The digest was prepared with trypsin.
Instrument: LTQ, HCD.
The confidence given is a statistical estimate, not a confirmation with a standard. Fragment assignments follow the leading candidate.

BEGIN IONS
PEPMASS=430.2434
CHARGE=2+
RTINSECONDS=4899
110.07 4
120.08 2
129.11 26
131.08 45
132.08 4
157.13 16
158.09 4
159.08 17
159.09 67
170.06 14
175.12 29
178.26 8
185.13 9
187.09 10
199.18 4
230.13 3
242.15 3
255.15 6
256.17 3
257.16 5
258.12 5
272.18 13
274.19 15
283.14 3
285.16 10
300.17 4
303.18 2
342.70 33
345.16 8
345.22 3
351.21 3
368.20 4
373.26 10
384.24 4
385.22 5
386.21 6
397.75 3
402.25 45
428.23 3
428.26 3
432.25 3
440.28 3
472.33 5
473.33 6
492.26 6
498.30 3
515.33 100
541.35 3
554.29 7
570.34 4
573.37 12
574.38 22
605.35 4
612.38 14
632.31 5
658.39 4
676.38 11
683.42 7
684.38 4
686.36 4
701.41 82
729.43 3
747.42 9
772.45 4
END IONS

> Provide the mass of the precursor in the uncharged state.
Take the m/z, subtract 1.00728, multiply what remains by 2, and you get 858.472 Da.

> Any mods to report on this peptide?
Modifications to report: none.

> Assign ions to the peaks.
[(131.08, "a2"), (158.09, "y1-NH3"), (159.08, "b2"), (159.09, "immonium W"), (175.12, "y1"), (230.13, "internal-AW-CO"), (242.15, "internal-LQ"), (257.16, "y2-NH3"), (258.12, "internal-AW"), (272.18, "internal-WL-CO"), (274.19, "y2"), (300.17, "internal-WL"), (342.70, "y5-NH3++"), (345.16, "b3"), (351.21, "y5++"), (384.24, "y3-H2O"), (385.22, "y3-NH3"), (402.25, "y3"), (428.23, "internal-WLQ"), (498.30, "y4-NH3"), (515.33, "y4"), (684.38, "y5-NH3"), (701.41, "y5"), (772.45, "y6")]

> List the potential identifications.
1. SAWLQVR [99%]

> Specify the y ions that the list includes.
y1, y2, y3, y4, y5 and y6.

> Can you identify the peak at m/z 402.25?
Identity of m/z 402.25: y3 - the last 3 residues (QVR), charge 1+.

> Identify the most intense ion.
That's y4 at m/z 515.33, in other words the last 4 residues (LQVR), charge 1+.

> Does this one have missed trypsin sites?
No missed cleavages.